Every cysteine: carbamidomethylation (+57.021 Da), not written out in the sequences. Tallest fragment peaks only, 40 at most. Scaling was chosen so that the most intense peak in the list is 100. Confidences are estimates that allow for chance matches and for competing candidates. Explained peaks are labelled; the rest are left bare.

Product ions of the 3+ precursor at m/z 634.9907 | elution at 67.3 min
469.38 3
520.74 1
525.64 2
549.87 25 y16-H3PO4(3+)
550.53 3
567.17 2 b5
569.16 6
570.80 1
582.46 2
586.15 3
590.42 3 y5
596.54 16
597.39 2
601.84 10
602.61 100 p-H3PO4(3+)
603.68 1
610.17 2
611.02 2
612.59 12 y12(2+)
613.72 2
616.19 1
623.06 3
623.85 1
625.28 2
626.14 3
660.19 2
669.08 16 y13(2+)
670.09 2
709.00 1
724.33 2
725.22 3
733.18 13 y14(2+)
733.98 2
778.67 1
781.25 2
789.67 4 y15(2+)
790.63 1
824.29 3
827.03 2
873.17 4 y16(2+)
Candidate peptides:
1. TGS(ph)LQLSSTSIGTSSLKR (0.65)
2. T(ph)GSLQLSSTSIGTSSLKR (0.20)
3. something else (0.15)
Protein: Cordon-bleu protein-like 1 (Cobll1, Q3UMF0); Observed mass: 1901.950 Da

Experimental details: Species of origin: Mus musculus. The study asks how aging changes the heart proteome and phosphoproteome in mice, and whether the mitochondria-targeted peptide elamipretide (SS-31) reverses these changes. Hearts from young mice, old mice, and old mice treated with elamipretide for 8 weeks were analysed by label-free shotgun proteomics. Sample details: material: heart; extract: phosphopeptide enrichment (Fe-IMAC); method: LTQ Orbitrap Velos, CID ion trap MS/MS. Enzymatic digestion was performed using trypsin. The technique used to fragment the peptides was CID. Low-resolution MS/MS; allow 0.5 m/z on fragment masses.